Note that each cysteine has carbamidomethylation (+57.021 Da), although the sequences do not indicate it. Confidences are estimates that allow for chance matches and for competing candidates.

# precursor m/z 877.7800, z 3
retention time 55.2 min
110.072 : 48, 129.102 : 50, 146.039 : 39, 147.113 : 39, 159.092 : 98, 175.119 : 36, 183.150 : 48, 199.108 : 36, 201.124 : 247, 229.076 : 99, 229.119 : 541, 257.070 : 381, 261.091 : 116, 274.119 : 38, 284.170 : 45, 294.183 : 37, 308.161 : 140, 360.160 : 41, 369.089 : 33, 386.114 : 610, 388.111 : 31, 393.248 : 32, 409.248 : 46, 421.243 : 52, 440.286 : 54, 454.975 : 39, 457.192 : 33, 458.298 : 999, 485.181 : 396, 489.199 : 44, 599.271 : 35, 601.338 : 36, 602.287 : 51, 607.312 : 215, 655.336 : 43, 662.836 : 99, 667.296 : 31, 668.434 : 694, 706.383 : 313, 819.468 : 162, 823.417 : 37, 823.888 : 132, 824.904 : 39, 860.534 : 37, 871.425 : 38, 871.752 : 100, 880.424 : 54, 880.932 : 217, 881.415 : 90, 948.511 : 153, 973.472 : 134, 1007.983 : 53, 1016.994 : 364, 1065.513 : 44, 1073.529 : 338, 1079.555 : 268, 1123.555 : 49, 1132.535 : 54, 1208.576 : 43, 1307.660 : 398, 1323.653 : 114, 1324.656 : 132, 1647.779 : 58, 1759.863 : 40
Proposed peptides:
1. KIDN[+0.9840]QSQPLGNKVEMEIVSMLEK [35%]
2. KIDNQ[+0.9840]SQPLGNKVEMEIVSMLEK [25%]
3. KIDNQSQ[+0.9840]PLGNKVEMEIVSMLEK [20%]
4. KIDNQSQPLGN[+0.9840]KVEMEIVSMLEK [10%]
Neutral mass: 2630.318 Da
Annotation, assuming the first: 129.10 (y1-H2O); 147.11 (y1); 607.31 (y5); 706.38 (y6); 819.47 (y7); 948.51 (y8); 1065.51 (b10-NH3); 1079.56 (y9); 1307.66 (y11)

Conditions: The analysed material came from Homo sapiens. Fragmentation mode: HCD.